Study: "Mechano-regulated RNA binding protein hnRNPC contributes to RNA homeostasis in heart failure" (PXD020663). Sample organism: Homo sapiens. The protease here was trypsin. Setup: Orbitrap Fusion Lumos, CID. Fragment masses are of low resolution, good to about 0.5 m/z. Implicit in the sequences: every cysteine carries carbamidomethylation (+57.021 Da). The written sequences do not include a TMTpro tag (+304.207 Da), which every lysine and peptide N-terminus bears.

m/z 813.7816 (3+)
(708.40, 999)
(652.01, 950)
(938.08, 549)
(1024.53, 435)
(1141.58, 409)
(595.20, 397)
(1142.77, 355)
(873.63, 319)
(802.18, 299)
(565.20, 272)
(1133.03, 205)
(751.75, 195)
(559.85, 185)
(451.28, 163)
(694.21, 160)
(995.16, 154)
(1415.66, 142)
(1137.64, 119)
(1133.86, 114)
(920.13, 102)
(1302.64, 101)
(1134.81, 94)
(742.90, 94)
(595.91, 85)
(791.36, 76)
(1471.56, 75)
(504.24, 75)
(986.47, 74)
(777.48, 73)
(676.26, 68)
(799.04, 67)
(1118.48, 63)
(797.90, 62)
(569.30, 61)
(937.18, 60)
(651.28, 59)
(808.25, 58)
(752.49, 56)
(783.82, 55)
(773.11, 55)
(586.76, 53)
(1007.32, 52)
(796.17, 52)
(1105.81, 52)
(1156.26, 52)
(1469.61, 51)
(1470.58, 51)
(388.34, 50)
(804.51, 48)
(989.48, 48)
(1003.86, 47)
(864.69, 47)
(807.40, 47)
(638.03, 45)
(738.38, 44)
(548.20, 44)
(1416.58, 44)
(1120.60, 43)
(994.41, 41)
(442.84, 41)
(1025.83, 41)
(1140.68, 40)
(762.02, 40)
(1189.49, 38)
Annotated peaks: y1 (451.28), y2 (565.20), y3 (694.21), y4 (808.25), y6 (1024.53), y7 (1137.64), y7²⁺ (569.30), b7 (989.48), b8 (1118.48), b8²⁺ (559.85), b9 (1189.49), b9²⁺ (595.20), b10 (1302.64), b10²⁺ (652.01), b11 (1415.66), b11²⁺ (708.40), b12²⁺ (751.75), b14²⁺ (873.63), b15²⁺ (938.08), b16²⁺ (995.16), y3-H2O (676.26), y4-NH3 (791.36), b12-H2O²⁺ (742.90), b11 iso1 (1416.58)
Hits:
1. RPSSGISEALISENENK 99%
Modified residues: only the fixed ones; Mass error: -1.3 ppm; Bond coverage: 10 of 16; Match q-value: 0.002; Protein match: Synaptopodin-2 (SYNPO2, Q9UMS6); Stretches of unproven order: R1-S7